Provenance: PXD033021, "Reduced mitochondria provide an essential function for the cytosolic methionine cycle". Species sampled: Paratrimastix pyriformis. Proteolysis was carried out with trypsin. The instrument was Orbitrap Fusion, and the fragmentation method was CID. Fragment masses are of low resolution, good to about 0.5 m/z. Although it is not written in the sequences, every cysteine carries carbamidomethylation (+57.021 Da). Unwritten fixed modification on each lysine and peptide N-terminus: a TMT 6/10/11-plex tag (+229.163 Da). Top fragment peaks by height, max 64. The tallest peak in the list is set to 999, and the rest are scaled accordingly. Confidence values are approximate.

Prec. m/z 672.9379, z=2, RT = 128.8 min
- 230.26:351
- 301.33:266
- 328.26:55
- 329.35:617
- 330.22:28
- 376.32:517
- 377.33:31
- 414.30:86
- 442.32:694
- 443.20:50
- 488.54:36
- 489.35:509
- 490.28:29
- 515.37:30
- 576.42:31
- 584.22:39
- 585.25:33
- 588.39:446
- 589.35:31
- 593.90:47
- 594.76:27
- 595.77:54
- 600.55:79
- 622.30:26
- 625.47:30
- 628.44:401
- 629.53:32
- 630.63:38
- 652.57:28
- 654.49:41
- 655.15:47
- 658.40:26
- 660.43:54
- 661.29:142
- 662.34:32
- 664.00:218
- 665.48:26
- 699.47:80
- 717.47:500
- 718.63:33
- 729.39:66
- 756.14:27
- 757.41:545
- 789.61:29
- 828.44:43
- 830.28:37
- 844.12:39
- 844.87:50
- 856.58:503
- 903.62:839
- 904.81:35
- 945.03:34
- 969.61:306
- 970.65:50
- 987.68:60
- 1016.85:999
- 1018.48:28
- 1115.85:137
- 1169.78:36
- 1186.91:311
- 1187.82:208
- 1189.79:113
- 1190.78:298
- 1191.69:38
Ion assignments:
- a1+, 301.33
- b1+, 329.35
- y1+, 376.32
- y1+ isotope, 377.33
- a2+, 414.30
- b2+, 442.32
- b2+ isotope, 443.20
- y2+, 489.35
- y2+ isotope, 490.28
- y3+, 588.39
- y3+ isotope, 589.35
- a3+, 600.55
- b3+, 628.44
- b3+ isotope, 629.53
- parent-H2O++, 664.00
- y4-H2O+, 699.47
- y4+, 717.47
- y4+ isotope, 718.63
- b4+, 757.41
- b5+, 856.58
- y5+, 903.62
- y5+ isotope, 904.81
- b6+, 969.61
- b6+ isotope, 970.65
- y6+, 1016.85
Proposed sequence: VLWEVIK (prob. 99%)
Modifications: only the fixed ones
Formula: C60[13C]8H111N11[15N]2O14
Monoisotopic mass: 1343.8583 Da
Bond coverage: 6 of 6
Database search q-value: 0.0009
Source protein: Calcium/proton exchanger (PAPYR_4521, A0ABQ8UKY3)
Measured neutral mass: 1343.861 Da